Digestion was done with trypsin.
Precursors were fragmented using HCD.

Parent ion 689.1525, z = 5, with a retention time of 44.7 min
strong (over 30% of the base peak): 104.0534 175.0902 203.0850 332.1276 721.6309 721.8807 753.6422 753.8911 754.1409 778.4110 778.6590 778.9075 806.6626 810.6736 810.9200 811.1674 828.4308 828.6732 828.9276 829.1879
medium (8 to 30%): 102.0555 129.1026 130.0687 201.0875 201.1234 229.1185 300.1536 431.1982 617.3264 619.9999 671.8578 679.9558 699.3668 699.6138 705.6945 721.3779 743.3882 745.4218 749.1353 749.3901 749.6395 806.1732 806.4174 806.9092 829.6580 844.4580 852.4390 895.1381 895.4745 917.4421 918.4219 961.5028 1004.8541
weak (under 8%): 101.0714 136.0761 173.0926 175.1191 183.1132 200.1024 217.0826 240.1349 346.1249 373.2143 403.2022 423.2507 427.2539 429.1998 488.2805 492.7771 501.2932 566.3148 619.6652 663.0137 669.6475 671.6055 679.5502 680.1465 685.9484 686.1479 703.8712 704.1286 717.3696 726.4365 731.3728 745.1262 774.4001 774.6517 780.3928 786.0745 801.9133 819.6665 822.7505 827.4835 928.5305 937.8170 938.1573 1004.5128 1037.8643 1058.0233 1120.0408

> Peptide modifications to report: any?
No reportable modification.

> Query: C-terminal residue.
Arginine, R.

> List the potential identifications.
{"MAEVEAQKAQQLEEARLQEEEQKKEELAR": "99%"}

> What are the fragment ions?
immonium Q at 101.0714; immonium E at 102.0555; immonium M at 104.0534; a2 at 175.0902; y1 at 175.1191; b2 at 203.0850; AEV internal at 300.1536; b3 at 332.1276; y6(2+) at 373.2143; a4 at 403.2022; AEVE internal at 429.1998; b4 at 431.1982; y4 at 488.2805; y8-17(2+) at 492.7771; y8(2+) at 501.2932; y5 at 617.3264; y15(3+) at 619.6652; y15(3+) M+1 at 619.9999; y17(3+) at 705.6945; y18(3+) at 743.3882; y6 at 745.4218; y19(3+) at 786.0745; y13-18(2+) at 806.4174; y13-17(2+) at 806.9092; y21(3+) at 852.4390; y22(3+) at 895.1381; y22(3+) M+1 at 895.4745; y23(3+) at 937.8170; y23(3+) M+1 at 938.1573; y24(3+) at 961.5028; y25(3+) at 1004.5128; y25(3+) M+1 at 1004.8541

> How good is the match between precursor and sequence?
+1.6 ppm, based on a calculated m/z of 689.1514.

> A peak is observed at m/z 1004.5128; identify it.
Ion: y25(3+). m/z: 1004.5128. Corresponds to the last 25 residues (EAQKAQQLEEARLQEEEQKKEELAR), charge 3+.

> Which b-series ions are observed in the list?
b2, b3 and b4.